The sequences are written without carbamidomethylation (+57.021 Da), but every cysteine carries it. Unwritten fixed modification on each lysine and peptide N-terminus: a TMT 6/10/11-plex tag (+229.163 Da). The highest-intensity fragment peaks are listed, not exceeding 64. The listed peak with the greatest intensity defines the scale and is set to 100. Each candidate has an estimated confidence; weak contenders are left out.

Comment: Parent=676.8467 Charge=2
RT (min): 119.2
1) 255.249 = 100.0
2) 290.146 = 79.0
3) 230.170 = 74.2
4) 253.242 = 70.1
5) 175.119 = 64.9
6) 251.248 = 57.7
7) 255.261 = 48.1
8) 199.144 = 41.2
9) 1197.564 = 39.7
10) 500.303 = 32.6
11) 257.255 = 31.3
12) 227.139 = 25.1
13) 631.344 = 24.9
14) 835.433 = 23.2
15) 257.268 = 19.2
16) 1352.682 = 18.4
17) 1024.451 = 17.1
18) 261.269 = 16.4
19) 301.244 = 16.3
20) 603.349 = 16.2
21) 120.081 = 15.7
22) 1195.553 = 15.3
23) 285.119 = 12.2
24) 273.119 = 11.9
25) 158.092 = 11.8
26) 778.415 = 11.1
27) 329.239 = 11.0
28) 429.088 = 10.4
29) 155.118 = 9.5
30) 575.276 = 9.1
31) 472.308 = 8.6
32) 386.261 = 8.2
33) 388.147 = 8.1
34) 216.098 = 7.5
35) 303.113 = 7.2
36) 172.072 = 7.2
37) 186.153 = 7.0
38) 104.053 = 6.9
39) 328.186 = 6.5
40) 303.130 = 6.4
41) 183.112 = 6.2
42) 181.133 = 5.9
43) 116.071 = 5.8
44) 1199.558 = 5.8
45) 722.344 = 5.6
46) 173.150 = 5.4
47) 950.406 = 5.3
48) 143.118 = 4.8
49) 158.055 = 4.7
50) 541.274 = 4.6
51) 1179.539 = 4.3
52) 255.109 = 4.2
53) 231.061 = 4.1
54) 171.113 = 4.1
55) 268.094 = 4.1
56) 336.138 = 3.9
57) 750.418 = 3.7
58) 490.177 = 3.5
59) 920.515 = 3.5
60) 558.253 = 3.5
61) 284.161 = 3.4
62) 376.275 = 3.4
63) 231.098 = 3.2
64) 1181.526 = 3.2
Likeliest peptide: VGNMFGIDDR
Conf.: almost certain
Modified residues: only the fixed ones | Formula: C55[13C]4H94N15[15N]O18S | Calculated mass: 1351.6757 Da | Error: +2.3 ppm | Matched intensity: 45%
Fragment assignments: 104.053 is imm(M) | 120.081 is imm(F) | 158.092 is y1-NH3 | 175.119 is y1 | 230.170 is tag ion | 273.119 is y2-NH3 | 290.146 is y2 | 301.244 is a1 | 303.113 is internal GNM | 329.239 is b1 | 336.138 is internal MFG | 386.261 is b2 | 388.147 is y3-NH3 | 472.308 is a3 | 500.303 is b3 | 558.253 is y5-NH3 | 575.276 is y5 | 603.349 is a4 | 631.344 is b4 | 722.344 is y6 | 750.418 is a5 | 778.415 is b5 | 835.433 is b6 | 950.406 is y8-NH3 | 1024.451 is y9 | 1352.682 is prec

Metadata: Species: Cyprinodon variegatus. Sample details: run type: fraction series; material: liver; sex: male; TMT mix: 5 ethinyl estradiol 100 ng/L pools and 5 solvent control (DMSO) pools; time: 7 days exposure. The digesting enzyme was trypsin. Instrument | LTQ Orbitrap Elite.